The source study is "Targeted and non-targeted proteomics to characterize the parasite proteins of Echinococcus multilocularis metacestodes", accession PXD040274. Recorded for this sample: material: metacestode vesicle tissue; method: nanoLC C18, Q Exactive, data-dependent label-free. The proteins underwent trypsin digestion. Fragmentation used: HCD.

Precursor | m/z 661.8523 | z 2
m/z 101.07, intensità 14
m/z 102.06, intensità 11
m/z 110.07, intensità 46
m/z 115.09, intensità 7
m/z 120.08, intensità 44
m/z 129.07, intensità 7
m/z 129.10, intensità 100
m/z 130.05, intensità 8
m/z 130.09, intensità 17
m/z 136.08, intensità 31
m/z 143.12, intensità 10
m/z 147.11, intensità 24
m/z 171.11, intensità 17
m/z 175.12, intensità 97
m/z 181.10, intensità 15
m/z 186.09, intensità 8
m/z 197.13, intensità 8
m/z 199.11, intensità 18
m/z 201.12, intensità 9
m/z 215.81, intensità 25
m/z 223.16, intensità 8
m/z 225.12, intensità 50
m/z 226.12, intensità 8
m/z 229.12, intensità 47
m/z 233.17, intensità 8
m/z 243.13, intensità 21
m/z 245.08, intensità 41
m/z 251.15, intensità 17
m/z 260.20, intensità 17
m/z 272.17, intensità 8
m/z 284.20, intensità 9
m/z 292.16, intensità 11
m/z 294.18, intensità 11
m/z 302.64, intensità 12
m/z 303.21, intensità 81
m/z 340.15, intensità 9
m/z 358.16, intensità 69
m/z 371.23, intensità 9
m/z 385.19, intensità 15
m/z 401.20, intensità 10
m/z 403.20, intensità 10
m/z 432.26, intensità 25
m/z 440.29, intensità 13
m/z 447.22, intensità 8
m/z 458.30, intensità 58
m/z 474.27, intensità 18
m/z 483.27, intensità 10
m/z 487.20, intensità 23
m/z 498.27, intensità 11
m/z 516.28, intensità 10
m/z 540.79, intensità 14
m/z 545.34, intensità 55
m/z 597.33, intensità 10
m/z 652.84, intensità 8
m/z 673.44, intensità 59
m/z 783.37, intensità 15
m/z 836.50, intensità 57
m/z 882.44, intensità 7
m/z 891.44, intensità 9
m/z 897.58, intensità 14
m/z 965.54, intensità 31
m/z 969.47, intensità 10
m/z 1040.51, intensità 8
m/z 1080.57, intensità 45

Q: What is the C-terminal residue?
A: R = arginine.

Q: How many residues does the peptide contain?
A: Residue count: 10.

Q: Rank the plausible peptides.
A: [+42.0106]-SLDEYKLEKR (almost certain)

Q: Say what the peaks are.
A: 175.12 [y1 +R], 303.21 [y2 +K], 432.26 [y3 +E], 545.34 [y4 +L], 673.44 [y5 +K], 836.50 [y6 +Y], 965.54 [y7 +E], 483.27 [y7++], 1080.57 [y8 +D], 540.79 [y8++], 597.33 [y9++ +L], 130.05 [b1 +[+42.0106]-S], 243.13 [b2 +L], 358.16 [b3 +D], 487.20 [b4 +E], 891.44 [b7 +YKL], 474.27 [y7-H2O++], 225.12 [b2-H2O], 340.15 [b3-H2O], 102.06 [a1], 652.84 [precursor-H2O++], 201.12 [int LD-CO], 229.12 [int LD], 245.08 [int DE], 292.16 [int YK], 371.23 [int KLE], 136.08 [imm. Y]

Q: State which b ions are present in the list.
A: b1, b2, b3, b4 and b7.

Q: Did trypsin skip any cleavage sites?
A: Number missed: 2, directly after K6 and K9.

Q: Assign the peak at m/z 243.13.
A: The ion at m/z 243.13 is b2, corresponding to the first 2 residues (SL), charge 1+.

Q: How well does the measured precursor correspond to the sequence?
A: m/z (calc) = 661.8512; error = +1.7 ppm.